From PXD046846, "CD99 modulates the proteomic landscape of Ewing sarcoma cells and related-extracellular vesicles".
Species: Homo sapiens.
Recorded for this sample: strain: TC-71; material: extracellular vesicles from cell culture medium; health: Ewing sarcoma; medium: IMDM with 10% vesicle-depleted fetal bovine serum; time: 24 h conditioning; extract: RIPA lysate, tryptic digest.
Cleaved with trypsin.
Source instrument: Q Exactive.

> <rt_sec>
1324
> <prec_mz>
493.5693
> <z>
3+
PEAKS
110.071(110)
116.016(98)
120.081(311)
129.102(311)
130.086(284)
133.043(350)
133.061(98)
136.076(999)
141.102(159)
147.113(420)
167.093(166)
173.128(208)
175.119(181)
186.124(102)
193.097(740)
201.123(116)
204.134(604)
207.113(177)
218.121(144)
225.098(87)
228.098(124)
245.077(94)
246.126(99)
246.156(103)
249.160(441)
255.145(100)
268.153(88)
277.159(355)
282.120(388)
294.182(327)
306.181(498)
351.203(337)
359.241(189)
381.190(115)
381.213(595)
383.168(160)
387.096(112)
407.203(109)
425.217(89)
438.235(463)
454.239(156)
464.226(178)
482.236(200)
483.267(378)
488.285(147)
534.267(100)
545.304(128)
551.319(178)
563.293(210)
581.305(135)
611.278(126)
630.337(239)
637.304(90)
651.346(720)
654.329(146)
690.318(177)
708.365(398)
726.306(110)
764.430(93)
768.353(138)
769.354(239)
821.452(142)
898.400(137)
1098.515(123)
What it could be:
1. VSH[Carbamidomethyl]TVEDC[Carbamidomethyl]LSFK, 65%
2. [Carbamidomethyl]-VSHTVEDC[Carbamidomethyl]LSFK, 10%
Positional isomers that this scan does not fully resolve.
Measured neutral mass: 1477.686 Da
Interpreted peaks (best match): 110.07 (immonium H), 120.08 (immonium F), 129.10 (y1-H2O), 130.09 (y1-NH3), 133.04 (immonium C(cam)), 147.11 (y1), 277.16 (y2-NH3), 294.18 (y2), 381.19 (b3), 381.21 (y3), 383.17 (internal SH[Carbamidomethyl]T), 454.24 (a4), 464.23 (b4-H2O), 482.24 (b4), 563.29 (b5-H2O), 581.31 (b5), 637.30 (y5-NH3), 654.33 (y5), 690.32 (y11++), 769.35 (y6), 898.40 (y7), 1098.52 (y9)